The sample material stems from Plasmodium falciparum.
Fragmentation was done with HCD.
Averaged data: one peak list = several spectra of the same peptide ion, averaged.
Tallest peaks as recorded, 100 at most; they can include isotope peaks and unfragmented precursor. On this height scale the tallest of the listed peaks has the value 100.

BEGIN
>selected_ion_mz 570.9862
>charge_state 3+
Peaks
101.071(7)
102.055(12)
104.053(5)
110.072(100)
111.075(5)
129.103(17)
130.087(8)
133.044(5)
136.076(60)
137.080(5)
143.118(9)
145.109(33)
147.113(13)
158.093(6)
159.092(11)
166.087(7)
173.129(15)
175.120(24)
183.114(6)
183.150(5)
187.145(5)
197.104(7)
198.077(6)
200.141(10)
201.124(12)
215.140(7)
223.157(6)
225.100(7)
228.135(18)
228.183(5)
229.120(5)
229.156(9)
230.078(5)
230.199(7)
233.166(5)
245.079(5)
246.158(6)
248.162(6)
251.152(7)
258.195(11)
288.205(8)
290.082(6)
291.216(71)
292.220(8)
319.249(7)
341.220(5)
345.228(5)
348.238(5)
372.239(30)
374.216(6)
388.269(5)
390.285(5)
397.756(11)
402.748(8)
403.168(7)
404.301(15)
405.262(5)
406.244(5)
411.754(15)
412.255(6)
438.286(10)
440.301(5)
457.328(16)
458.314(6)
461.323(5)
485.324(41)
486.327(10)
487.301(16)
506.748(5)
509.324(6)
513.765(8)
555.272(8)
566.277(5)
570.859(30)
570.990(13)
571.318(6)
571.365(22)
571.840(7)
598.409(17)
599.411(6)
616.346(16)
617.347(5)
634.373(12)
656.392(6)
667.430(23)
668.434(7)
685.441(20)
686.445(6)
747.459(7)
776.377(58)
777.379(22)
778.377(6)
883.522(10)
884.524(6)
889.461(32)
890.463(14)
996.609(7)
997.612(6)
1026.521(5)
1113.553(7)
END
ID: [+144.1021]-INILSHLC[+57.0215]ELQAR
Posterior probability: 0.99
Modified residues: an iTRAQ 4-plex tag on the N-terminus and carbamidomethylation on C8
Elemental formula: C71[13C]3H127N22[15N]O21S
Calculated mass: 1709.9369 Da
Intensity explained: 59%
Backbone bonds with an ion: 12 of 12
Interpreted peaks: 175.120 [y1] | 246.158 [y2] | 374.216 [y3] | 487.301 [y4] | 616.346 [y5] | 776.377 [y6] | 889.461 [y7] | 1026.521 [y8] | 513.765 [y8^2] | 1113.553 [y9] | 258.195 [b1] | 372.239 [b2] | 485.324 [b3] | 598.409 [b4] | 685.441 [b5] | 411.754 [b6^2] | 158.093 [y1-17] | 667.430 [b5-18] | 402.748 [b6-18^2] | 230.199 [a1] | 457.328 [a3] | 570.990 [parent^3] | 173.129 [internal-LS-28] | 183.114 [internal-LS-18] | 197.104 [internal-SH-28] | 200.141 [internal-NI-28] | 201.124 [internal-LS] | 223.157 [internal-HL-28] | 225.100 [internal-SH] | 228.135 [internal-NI] | 251.152 [internal-HL] | 290.082 [internal-C[+57.0215]E] | 341.220 [internal-NIL] | 403.168 [internal-LC[+57.0215]E] | 101.071 [immonium Q] | 102.055 [immonium E] | 110.072 [immonium H] | 133.044 [immonium C(cam)] | 145.109 [whole tag] | 111.075 [immonium H iso1] | 412.255 [b6^2 iso1] | 486.327 [b3 iso1] | 571.318 [parent^3 iso1] | 599.411 [b4 iso1] | 617.347 [y5 iso1] | 668.434 [b5-18 iso1] | 686.445 [b5 iso1] | 777.379 [y6 iso1] | 778.377 [y6 iso2] | 890.463 [y7 iso1]